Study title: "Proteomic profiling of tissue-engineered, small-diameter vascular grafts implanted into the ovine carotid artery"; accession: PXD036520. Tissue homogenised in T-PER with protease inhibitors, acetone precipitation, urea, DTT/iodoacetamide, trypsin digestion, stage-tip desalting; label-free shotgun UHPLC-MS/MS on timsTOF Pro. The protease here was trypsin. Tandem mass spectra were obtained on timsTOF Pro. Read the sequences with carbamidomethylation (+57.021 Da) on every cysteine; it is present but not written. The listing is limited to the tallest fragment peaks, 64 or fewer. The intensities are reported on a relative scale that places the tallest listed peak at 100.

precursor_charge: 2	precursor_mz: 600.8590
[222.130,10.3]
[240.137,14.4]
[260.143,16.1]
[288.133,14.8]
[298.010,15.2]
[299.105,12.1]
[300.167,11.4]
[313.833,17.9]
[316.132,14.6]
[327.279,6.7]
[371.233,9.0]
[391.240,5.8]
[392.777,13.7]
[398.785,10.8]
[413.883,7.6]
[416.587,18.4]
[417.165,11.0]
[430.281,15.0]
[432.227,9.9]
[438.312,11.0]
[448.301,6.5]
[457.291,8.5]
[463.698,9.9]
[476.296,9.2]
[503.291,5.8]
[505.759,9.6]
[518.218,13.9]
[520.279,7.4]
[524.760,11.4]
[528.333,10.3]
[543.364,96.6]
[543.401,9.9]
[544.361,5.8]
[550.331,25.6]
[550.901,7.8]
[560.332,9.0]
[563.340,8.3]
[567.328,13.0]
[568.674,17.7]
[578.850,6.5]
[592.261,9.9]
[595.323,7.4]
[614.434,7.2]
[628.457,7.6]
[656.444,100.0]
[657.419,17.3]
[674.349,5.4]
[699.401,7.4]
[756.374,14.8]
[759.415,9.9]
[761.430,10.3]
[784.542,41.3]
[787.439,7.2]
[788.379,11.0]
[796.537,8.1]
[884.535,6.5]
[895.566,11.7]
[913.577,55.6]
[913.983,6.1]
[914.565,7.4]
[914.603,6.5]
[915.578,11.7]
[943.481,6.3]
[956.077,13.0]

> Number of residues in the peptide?
Number of residues: 10.

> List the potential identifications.
1. TWEKLLLAAR, 99%

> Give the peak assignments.
656.444 y6
543.364 y5
913.577 y8
784.542 y7
550.331 y9(2+)
260.143 a2
430.281 y4
288.133 b2
316.132 int(WE)
392.777 y7(2+)
895.566 y8-H2O
300.167 y3-NH3
457.291 y8(2+)
884.535 b7

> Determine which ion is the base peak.
The identity of the m/z 656.444 peak is y6: the last 6 residues (LLLAAR), charge 1+.

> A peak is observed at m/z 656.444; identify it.
At m/z 656.444 the ion is y6, which denotes the last 6 residues (LLLAAR), charge 1+.

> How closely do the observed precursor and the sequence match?
A theoretical m/z of 600.8586 puts the error at +0.7 ppm.